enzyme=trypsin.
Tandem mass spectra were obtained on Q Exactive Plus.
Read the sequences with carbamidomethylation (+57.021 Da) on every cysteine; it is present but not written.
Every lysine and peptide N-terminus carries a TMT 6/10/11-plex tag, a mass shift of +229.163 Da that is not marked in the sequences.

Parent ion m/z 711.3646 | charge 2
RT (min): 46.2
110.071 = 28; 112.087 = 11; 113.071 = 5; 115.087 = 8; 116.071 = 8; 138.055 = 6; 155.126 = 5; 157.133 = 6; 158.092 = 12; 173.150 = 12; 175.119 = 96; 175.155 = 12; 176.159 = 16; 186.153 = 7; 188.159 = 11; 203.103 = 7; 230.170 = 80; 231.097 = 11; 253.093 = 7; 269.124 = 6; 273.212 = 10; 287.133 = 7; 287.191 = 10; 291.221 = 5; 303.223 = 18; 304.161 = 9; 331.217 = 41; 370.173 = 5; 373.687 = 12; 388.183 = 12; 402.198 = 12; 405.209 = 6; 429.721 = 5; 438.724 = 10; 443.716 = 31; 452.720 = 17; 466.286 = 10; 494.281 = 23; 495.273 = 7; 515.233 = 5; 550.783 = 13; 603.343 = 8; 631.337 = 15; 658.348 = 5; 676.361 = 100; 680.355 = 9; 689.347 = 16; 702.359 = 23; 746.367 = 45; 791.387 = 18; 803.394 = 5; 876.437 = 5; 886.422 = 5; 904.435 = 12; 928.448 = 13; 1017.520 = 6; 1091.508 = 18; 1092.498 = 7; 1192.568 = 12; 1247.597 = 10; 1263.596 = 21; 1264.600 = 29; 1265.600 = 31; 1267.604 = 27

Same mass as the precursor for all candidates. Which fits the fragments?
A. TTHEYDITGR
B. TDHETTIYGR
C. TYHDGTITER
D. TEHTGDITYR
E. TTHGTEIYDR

Result: C, TYHDGTITER. A count of matched b and y ions gives 4 for A, 4 for B, 16 for C, 4 for D and 4 for E.

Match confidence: almost certain
Ion assignments:
- y1, 175.119
- y2, 304.161
- y3, 405.209
- y6, 676.361
- y7, 791.387
- y8, 928.448
- y9, 1091.508
- b1, 331.217
- b2, 494.281
- b3, 631.337
- b4, 746.367
- b5, 803.394
- b5^2, 402.198
- b6, 904.435
- b6^2, 452.720
- b7, 1017.520
- y1-NH3, 158.092
- y2-NH3, 287.133
- y3-NH3, 388.183
- y6-H2O, 658.348
- b6-H2O, 886.422
- b6-H2O^2, 443.716
- b8-H2O^2, 550.783
- a1, 303.223
- a2, 466.286
- a3, 603.343
- a6, 876.437
- prec-H2O^2, 702.359
- int. TE-CO, 203.103
- int. TE, 231.097
- int. HD, 253.093
- imm(H), 110.071
- imm(R-NH3), 112.087
- cleaved tag, 230.170